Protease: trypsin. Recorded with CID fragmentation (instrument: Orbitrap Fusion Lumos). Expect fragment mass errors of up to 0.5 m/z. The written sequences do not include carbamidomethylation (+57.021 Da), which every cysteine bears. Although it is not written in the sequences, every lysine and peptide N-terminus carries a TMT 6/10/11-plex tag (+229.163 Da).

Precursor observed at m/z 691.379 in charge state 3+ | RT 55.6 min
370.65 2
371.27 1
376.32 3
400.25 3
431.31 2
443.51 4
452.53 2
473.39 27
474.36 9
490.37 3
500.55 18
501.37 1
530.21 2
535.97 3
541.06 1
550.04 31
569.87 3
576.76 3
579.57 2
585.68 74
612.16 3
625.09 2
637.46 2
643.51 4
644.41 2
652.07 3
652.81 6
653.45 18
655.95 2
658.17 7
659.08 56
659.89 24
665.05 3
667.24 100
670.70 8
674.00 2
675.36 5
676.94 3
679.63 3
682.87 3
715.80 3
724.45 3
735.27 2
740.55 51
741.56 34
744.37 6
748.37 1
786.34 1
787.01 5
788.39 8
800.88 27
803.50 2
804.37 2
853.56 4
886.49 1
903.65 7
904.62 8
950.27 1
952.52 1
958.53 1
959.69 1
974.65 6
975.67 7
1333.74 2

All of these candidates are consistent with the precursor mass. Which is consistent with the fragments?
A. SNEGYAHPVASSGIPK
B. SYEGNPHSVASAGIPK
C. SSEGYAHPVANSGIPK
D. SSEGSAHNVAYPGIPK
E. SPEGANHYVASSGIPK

D fits best.

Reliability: 99%
Peak assignments:
473.39  y2+
474.36  y2+ isotope
500.55  b8++
550.04  b9++
585.68  b10++
643.51  y4+
667.24  b11++
740.55  y5+
800.88  b14++
903.65  y6+
974.65  y7+